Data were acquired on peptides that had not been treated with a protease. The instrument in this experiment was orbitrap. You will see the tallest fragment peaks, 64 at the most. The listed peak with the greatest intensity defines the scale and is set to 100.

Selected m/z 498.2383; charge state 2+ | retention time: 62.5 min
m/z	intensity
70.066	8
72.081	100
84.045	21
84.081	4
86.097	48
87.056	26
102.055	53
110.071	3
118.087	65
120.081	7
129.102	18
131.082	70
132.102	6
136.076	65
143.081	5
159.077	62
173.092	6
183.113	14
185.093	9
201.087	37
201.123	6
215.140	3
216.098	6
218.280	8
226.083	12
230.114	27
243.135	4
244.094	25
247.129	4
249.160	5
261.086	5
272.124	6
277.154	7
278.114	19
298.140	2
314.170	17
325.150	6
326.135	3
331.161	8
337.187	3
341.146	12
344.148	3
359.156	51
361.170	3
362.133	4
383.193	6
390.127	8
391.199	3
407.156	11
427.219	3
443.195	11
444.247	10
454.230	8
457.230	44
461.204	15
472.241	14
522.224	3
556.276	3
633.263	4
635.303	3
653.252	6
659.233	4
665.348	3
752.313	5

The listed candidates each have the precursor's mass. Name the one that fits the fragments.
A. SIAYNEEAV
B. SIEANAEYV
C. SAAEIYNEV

Choose C, SAAEIYNEV. The counts of b and y ions that match are 2 for A, 2 for B and 8 for C.

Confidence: firm, 99%
Fragment ions:
118.087  y1
247.129  y2
361.170  y3
159.077  b2
230.114  b3
359.156  b4
472.241  b5
635.303  b6
344.148  y3-NH3
341.146  b4-H2O
454.230  b5-H2O
131.082  a2
331.161  a4
444.247  a5
143.081  int. AA
173.092  int. AE-CO
201.087  int. AE
215.140  int. EI-CO
216.098  int. NE-CO
226.083  int. NE-H2O
243.135  int. EI
244.094  int. NE
249.160  int. IY-CO
272.124  int. AAE
277.154  int. IY
278.114  int. YN
314.170  int. AEI
391.199  int. IYN
407.156  int. YNE
72.081  imm V
84.045  imm E-H2O
86.097  imm L/I
87.056  imm N
102.055  imm E
136.076  imm Y